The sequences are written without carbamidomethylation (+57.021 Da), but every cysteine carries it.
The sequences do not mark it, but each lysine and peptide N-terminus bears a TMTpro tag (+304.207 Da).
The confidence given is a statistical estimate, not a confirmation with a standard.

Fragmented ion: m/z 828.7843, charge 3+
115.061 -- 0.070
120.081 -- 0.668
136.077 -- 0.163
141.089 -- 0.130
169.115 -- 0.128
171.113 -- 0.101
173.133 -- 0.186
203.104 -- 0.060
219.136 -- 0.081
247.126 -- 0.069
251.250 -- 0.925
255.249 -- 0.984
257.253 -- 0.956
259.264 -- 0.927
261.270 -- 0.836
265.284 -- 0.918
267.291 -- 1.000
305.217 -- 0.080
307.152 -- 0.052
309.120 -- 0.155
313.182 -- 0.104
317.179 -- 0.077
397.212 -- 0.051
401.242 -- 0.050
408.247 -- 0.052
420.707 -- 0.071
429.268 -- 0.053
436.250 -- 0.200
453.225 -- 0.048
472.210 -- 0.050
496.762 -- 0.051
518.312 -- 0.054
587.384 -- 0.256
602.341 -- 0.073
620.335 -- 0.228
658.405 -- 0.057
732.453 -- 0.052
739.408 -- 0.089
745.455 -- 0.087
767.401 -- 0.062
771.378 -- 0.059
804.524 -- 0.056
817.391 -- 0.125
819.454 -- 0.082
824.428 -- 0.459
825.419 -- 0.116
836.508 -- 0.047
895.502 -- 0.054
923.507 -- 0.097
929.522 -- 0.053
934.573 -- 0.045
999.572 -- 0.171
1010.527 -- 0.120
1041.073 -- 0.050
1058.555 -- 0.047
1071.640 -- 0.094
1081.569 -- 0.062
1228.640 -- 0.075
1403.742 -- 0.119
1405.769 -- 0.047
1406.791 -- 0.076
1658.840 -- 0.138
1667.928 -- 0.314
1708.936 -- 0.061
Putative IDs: {"MPSFGVSAPGKPTVDASLD": "99%"}
Chemical formula: C98[13C]14H180N22[15N]4O34S | Calculated mass: 2483.3227 Da | Error: +3.4 ppm | Intensity explained: 21% | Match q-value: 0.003 | Protein: Protein AHNAK2 isoform X2 (Ahnak2, A0A9J7FZR3) | Organism: Cricetulus griseus | Peptide ends: one end was not made by the enzyme
Assignments: 247.126 y2, 817.391 y8, 1403.742 y11, 436.250 b1, 620.335 b3, 767.401 b4, 824.428 b5, 923.507 b6, 1010.527 b7, 1081.569 b8, 1667.928 b11, 602.341 b3-H2O, 739.408 a4, 895.502 a6, 120.081 F immonium

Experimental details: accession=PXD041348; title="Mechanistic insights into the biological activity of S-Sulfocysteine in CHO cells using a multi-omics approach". The origin of the sample is Cricetulus griseus. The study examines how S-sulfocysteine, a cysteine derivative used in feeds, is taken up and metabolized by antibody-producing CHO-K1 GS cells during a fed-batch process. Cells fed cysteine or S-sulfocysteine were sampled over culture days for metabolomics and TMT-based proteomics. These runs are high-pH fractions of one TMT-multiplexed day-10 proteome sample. Conditions of this sample: run type: fraction series; strain: CHO-K1 GS; material: cells; extract: tryptic peptides, high pH reversed-phase fraction; fraction: fraction 3. Protease for the digest: trypsin. The mass spectrometer was timsTOF Pro.